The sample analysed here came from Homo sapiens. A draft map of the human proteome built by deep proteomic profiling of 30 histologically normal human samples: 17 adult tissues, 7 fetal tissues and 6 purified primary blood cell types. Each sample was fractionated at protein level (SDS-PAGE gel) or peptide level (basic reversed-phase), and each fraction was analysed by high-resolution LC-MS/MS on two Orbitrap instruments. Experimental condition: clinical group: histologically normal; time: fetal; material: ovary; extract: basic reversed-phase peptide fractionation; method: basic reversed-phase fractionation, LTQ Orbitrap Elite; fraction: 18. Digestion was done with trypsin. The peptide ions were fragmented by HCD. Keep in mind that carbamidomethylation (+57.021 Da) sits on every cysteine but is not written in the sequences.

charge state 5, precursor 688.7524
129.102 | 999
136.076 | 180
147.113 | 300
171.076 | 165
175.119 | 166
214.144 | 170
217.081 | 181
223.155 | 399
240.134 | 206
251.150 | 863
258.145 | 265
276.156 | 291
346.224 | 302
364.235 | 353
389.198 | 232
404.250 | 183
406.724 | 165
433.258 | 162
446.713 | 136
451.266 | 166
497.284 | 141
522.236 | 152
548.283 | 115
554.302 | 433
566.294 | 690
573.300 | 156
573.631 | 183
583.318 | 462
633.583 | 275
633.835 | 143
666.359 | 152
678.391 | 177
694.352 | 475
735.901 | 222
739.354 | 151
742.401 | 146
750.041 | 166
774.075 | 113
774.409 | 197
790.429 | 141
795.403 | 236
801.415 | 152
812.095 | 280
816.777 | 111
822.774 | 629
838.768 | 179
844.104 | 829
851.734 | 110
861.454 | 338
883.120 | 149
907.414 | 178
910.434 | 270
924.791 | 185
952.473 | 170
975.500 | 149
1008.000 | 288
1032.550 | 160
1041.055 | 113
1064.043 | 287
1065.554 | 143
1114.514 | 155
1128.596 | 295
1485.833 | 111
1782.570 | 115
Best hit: HLLSDQTDPFNRSPLTM(+15.99)DQIRPNTELKEK
Assignment confidence: very strong
Other candidates: none
Mods: oxidation on M17
Chemical formula: C147H239N43O50S
Calculated monoisotopic mass: 3438.7202 Da
Mass error: +1.6 ppm
Cleavages seen: 13 of 28
Source protein: Ubiquitin conjugation factor E4 A (UBE4A, Q14139)
Residues: 1022-1050
Residues the ladder does not order: H1-L2, P9-L15, T16-M17, Q19-L26
Matched peaks:
147.11 → y1
276.16 → y2
404.25 → y3
678.39 → y11(2+)
735.90 → y12(2+)
573.63 → y14(3+)
844.10 → y21(3+)
251.15 → b2
364.24 → b3
451.27 → b4
566.29 → b5
694.35 → b6
795.40 → b7
910.43 → b8
129.10 → y1-H2O
258.15 → y2-H2O
346.22 → b3-H2O
433.26 → b4-H2O
548.28 → b5-H2O
389.20 → b7-H2O(2+)
446.71 → b8-H2O(2+)
223.16 → a2
666.36 → a6
217.08 → int(TD)